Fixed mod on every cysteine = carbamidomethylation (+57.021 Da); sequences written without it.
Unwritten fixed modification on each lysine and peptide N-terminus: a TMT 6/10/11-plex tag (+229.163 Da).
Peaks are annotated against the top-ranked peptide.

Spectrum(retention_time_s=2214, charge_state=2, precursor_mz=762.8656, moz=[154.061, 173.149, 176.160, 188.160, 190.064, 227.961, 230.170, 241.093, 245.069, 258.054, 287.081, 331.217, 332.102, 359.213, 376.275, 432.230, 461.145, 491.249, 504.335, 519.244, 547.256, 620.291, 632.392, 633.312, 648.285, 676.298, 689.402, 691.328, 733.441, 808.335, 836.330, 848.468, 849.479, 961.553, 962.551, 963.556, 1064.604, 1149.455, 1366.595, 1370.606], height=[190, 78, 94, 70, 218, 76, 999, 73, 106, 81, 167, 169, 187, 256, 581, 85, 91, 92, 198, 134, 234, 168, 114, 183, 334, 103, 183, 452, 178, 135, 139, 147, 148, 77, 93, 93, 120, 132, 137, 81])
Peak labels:
| m/z | ion |
|---|---|
| 230.170 | cleaved tag |
| 376.275 | y1 |
| 547.256 | b3 |
| 689.402 | y4 |
| 836.330 | b5 |
| 808.335 | a5 |
| 1149.455 | b8 |
| 676.298 | b4 |
| 432.230 | b2 |
Possible sequences:
1. SDDECPTDK (prob. 0.99)
Precursor error: -0.8 ppm; Intensity explained: 36%; Protein's organism: Drosophila melanogaster; Order not shown by the fragments: S1-D2, P6-D8

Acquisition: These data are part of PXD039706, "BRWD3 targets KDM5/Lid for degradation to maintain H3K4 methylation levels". The sample comes from Drosophila melanogaster. Recorded for this sample: material: embryos; time: 18-24 h after egg laying; extract: anti-HA immunoprecipitation; mixed conditions: BRWD3-HA IP and Oregon-R control IP, 3 replicates each. Peptides were produced with trypsin as the protease. The instrument in this experiment was Orbitrap Fusion; ions were fragmented by HCD.